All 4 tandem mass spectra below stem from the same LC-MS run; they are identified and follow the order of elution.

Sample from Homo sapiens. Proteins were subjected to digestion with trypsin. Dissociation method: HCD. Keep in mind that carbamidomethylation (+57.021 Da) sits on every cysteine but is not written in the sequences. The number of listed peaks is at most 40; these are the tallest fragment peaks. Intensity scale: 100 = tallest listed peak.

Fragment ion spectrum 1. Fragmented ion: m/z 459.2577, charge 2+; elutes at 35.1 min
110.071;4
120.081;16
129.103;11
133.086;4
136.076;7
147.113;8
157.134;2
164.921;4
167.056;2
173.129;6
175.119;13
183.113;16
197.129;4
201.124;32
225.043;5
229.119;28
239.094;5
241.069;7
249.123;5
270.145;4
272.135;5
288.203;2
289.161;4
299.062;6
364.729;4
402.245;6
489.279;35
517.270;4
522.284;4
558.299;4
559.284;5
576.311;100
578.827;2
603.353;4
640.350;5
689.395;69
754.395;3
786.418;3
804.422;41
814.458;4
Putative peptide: LDISSLNR (99%)
Assigned peaks:
* 175.12 = y1
* 289.16 = y2
* 402.25 = y3
* 489.28 = y4
* 576.31 = y5
* 689.40 = y6
* 804.42 = y7
* 229.12 = b2
* 272.14 = y2-NH3
* 558.30 = y5-H2O
* 559.28 = y5-NH3
* 786.42 = y7-H2O
* 201.12 = a2

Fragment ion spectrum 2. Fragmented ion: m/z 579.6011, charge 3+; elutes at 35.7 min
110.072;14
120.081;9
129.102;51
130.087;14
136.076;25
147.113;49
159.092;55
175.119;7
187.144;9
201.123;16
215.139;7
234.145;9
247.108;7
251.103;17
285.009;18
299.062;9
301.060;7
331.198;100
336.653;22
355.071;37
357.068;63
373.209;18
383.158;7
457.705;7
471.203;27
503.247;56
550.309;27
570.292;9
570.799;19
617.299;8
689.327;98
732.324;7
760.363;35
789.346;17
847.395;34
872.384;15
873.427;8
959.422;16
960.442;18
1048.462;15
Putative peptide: KMEIDDGTSAWGDPSK (99%)
Assigned peaks:
* 147.11 = y1
* 234.15 = y2
* 331.20 = y3
* 503.25 = y5
* 689.33 = y6
* 760.36 = y7
* 847.40 = y8
* 617.30 = b5
* 732.32 = b6
* 789.35 = b7
* 1048.46 = b10
* 129.10 = y1-H2O
* 130.09 = y1-NH3
* 336.65 = y6-NH3²⁺
* 872.38 = b8-H2O
* 959.42 = b9-H2O
* 159.09 = immonium W

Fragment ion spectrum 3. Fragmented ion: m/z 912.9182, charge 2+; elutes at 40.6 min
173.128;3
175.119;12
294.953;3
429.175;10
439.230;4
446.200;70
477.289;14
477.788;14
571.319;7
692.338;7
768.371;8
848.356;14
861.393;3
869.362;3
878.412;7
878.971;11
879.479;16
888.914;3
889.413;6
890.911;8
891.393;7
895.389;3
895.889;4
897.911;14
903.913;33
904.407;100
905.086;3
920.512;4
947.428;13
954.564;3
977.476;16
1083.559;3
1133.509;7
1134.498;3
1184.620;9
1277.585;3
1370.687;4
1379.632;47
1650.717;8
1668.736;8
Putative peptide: RSSDSWEVWGSASTNR (90%)
Assigned peaks:
* 175.12 = y1
* 692.34 = y7
* 878.41 = y8
* 977.48 = y9
* 1379.63 = y12
* 1668.74 = y15
* 446.20 = b4
* 848.36 = b7
* 947.43 = b8
* 1133.51 = b9
* 1650.72 = b15
* 861.39 = y8-NH3
* 429.18 = b4-NH3
* 903.91 = parent-H2O²⁺
* 904.41 = parent-NH3²⁺

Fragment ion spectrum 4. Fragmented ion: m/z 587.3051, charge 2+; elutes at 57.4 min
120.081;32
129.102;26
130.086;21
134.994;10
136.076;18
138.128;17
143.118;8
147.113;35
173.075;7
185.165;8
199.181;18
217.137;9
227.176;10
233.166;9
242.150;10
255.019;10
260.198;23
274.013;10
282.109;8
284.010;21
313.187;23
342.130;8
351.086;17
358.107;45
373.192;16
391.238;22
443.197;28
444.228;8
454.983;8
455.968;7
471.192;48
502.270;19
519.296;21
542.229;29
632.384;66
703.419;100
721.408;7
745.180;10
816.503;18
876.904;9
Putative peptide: (pyro)-QDMLALQMIK (99%)
Assigned peaks:
* 147.11 = y1
* 260.20 = y2
* 391.24 = y3
* 519.30 = y4
* 632.38 = y5
* 703.42 = y6
* 816.50 = y7
* 358.11 = b3
* 471.19 = b4
* 542.23 = b5
* 129.10 = y1-H2O
* 130.09 = y1-NH3
* 502.27 = y4-NH3
* 443.20 = a4
* 242.15 = internal LQ
* 313.19 = internal ALQ
* 373.19 = internal LQM
* 444.23 = internal ALQM